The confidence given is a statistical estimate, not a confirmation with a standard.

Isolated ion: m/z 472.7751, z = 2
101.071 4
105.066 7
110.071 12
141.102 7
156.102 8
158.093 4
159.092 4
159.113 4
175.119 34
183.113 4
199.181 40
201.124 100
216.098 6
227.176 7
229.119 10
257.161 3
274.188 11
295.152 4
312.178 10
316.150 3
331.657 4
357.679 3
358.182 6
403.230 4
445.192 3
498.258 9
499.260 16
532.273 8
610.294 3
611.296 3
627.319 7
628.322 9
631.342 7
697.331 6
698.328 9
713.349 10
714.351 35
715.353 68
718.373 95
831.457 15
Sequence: IISVEEVR (prob. 99%)
Modified residues: none
Elemental formula: C41H73N11O14
Explained intensity: 39%
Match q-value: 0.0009
Measured neutral mass: 943.536 Da
Peak identities:
* 158.093 = y1-NH3
* 175.119 = y1
* 199.181 = a2
* 227.176 = b2
* 257.161 = y2-NH3
* 274.188 = y2
* 316.150 = int(SVE)
* 403.230 = y3
* 445.192 = int(SVEE)
* 532.273 = y4
* 631.342 = y5
* 718.373 = y6
* 831.457 = y7

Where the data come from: The digest was prepared with trypsin. Note that fragmentation was by HCD.